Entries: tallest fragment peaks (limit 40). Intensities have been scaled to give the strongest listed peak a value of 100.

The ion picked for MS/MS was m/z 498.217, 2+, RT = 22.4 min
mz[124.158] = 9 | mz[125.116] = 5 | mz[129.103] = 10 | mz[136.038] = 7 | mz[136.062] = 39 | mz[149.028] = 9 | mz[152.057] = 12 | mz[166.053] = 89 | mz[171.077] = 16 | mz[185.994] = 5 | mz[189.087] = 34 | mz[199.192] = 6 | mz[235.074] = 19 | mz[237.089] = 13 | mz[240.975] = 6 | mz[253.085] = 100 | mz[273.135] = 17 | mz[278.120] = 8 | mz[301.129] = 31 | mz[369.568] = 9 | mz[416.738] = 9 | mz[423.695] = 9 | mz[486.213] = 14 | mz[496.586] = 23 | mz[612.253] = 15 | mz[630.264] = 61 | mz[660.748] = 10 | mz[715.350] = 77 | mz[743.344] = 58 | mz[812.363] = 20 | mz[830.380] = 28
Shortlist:
  HYGQSGISM[+15.9949]	confident, 99%
Monoisotopic mass: 994.4178 Da; Intensity explained: 74%; Bonds covered: 5 of 8; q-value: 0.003; Protein: Signal transducer and activator of transcription 6 (STAT6, P42226); Location: 828-836; Species: Homo sapiens
What each peak is:
* 166.05 = y1
* 189.09 = y2-CH4SO
* 235.07 = y2-H2O
* 253.09 = y2
* 273.14 = a2
* 278.12 = b5-H2O^2
* 301.13 = b2
* 486.21 = b4
* 612.25 = b6-H2O
* 630.26 = b6
* 715.35 = a7
* 743.34 = b7
* 812.36 = b8-H2O
* 830.38 = b8

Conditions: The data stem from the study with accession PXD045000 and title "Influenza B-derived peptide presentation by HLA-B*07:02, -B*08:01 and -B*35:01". In terms of species, the sample is from Homo sapiens. The sample: strain: C1R.B*35:01; material: B-lymphoblastoid cells; genotype: transfected with HLA-B*35:01; treatment: uninfected; extract: HLA class I peptides immunopurified with W6/32 antibody; fraction: pool 2. These are peptides measured without any protease digest. Spectrometer: Q Exactive.